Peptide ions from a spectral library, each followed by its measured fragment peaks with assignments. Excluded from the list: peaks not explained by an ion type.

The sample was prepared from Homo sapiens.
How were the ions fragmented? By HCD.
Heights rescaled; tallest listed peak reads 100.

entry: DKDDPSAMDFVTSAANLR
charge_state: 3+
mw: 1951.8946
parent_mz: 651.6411
peak_list:
  120.081: 35  # imm F
  143.082: 3  # int. AA
  158.093: 1  # y1-17
  159.077: 2  # int. SA
  161.093: 2  # int. TS-28
  171.077: 4  # b3-18^2+
  173.129: 5  # int. VT-28
  175.119: 7  # y1
  186.088: 2  # int. AN
  189.087: 4  # int. TS
  201.124: 5  # int. VT
  226.119: 4  # b2-18
  228.135: 3  # int. NL
  235.109: 3  # int. DF-28
  244.130: 3  # b2
  247.075: 5  # int. MD
  263.103: 4  # int. DF
  271.176: 1  # y2-17
  288.204: 3  # y2
  318.113: 3  # int. AMD
  341.147: 1  # b3-18
  359.158: 3  # b3
  366.704: 2  # y7^2+
  385.222: 2  # y3-17
  394.146: 3  # int. MDF
  402.251: 7  # y3
  473.285: 29  # y4
  474.185: 11  # b4
  488.190: 3  # b9^2+
  502.196: 10  # int. PSAMD
  544.322: 29  # y5
  561.729: 4  # b10^2+
  613.341: 2  # y6-18
  631.354: 51  # y6
  640.264: 4  # b6-18
  658.271: 4  # b6
  711.294: 1  # b7-18
  714.388: 3  # y7-18
  715.375: 3  # y7-17
  729.309: 13  # b7
  732.401: 100  # y7
  813.461: 1  # y8-18
  831.471: 17  # y8
  860.342: 6  # b8
  957.367: 3  # b9-18
  975.375: 32  # b9
  978.543: 5  # y9
  1104.434: 3  # b10-18
  1122.444: 22  # b10
  1221.511: 4  # b11
Match probability: 98%

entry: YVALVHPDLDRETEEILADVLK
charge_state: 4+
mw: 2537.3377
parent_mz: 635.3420
peak_list:
  147.113: 19  # y1
  235.144: 82  # a2
  242.186: 3  # y2-18
  260.197: 11  # y2
  263.139: 16  # b2
  284.195: 8  # int. VAL
  286.139: 11  # int. ADV
  300.154: 3  # int. LAD
  359.267: 10  # y3
  421.255: 21  # int. ALVH
  545.323: 7  # y5
  658.413: 7  # y6
  665.013: 24  # y17^3+
  665.348: 32  # b17^3+
  759.409: 59  # y20^3+
  792.434: 18  # y21^3+
  822.451: 6  # y14^2+
  822.951: 8  # y14^2+ isotope
  884.440: 6  # b15^2+
  928.485: 100  # y16^2+
  997.019: 17  # y17^2+
Match probability: 99%

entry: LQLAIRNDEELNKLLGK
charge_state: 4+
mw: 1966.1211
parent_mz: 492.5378
peak_list:
  129.102: 99  # y1-18
  130.086: 31  # y1-17
  147.113: 42  # y1
  186.123: 31  # y2-18
  187.108: 19  # y2-17
  204.134: 85  # y2
  214.156: 27  # a2
  225.123: 46  # b2-17
  242.150: 100  # b2
  243.146: 18  # int. NK
  317.218: 64  # y3
  430.302: 47  # y4
  541.377: 26  # y5-17
  558.399: 43  # y5
  576.005: 23  # y15^3+
  672.439: 65  # y6
Match probability: 99%

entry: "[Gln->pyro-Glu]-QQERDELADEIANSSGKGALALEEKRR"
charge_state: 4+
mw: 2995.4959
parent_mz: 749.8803
peak_list:
  175.119: 26  # y1
  212.102: 12  # a2
  240.098: 10  # b2
  300.155: 12  # int. LAD
  316.113: 9  # int. ADE
  501.288: 13  # y14^3+
  539.305: 13  # y15^3+
  563.317: 11  # y10-17^2+
  571.834: 22  # y10^2+
  640.274: 11  # b5
  664.391: 30  # y12^2+
  707.909: 29  # y13^2+
  717.392: 11  # y5
  769.308: 37  # b6
  799.935: 39  # y15-17^2+
  808.446: 76  # y15^2+
  835.452: 36  # y16-17^2+
  843.964: 100  # y16^2+
Match probability: 99%